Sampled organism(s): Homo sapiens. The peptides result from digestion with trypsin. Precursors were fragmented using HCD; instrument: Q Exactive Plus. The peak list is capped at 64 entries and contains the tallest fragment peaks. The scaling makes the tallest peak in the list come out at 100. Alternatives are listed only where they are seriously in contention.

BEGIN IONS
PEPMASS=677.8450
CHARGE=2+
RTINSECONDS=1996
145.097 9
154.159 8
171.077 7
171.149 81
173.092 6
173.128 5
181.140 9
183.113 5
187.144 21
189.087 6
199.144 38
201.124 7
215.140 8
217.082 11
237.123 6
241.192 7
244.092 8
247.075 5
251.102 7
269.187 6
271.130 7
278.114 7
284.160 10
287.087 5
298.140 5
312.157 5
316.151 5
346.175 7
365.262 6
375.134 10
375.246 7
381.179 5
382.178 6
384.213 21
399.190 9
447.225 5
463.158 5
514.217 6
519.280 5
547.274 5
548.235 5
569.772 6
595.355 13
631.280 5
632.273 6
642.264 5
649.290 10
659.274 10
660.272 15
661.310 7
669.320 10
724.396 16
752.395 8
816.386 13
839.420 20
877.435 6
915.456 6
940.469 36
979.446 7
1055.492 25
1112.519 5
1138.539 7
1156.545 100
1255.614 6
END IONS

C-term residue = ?
Arginine [R].

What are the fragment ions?
a_2	171.149
VT-CO internal	173.128
y_1	181.140
VT-H2O internal	183.113
TD-CO internal	189.087
b_2	199.144
VT internal	201.124
TD internal	217.082
VTD-H2O internal	298.140
VTD internal	316.151
y_3	365.262
y_10-H2O^2	569.772
y_5	595.355
y_6	724.396
y_7	839.420
y_8	940.469
y_9	1055.492
y_10-H2O	1138.539
y_10	1156.545
y_11	1255.614

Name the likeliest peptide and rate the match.
VVTDTDETELAR[Label:13C(6)], 99%